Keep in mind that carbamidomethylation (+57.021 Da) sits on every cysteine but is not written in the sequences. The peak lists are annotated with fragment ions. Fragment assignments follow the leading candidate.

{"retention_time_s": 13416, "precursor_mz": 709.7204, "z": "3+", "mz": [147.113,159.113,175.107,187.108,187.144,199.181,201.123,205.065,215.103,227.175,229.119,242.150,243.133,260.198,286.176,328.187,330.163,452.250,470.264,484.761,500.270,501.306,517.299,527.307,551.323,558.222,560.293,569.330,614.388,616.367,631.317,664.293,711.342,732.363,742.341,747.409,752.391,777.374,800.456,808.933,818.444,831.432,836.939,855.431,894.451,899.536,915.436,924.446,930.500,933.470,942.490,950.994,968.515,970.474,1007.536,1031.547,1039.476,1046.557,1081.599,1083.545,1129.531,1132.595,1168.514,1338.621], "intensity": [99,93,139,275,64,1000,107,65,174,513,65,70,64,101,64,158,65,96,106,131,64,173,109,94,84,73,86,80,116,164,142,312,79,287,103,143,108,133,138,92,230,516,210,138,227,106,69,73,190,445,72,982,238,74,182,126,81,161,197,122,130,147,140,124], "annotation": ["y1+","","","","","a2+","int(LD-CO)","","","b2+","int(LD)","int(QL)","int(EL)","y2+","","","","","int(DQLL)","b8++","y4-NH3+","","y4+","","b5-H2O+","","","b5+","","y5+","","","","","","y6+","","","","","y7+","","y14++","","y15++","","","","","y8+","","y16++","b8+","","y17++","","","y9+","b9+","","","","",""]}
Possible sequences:
1. LLLDNRDQLLDAMVQELK [99%]
Formula: C92H159N25O30S
Share of listed intensity explained: 52%
Order not shown by the fragments: R6-Q8, Q15-E16

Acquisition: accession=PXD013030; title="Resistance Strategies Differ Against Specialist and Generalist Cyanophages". Experimental condition: organism: Synechococcus; treatment: cyanophage infection. Protease for the digest: trypsin. Fragmentation: HCD; instrument: Q Exactive.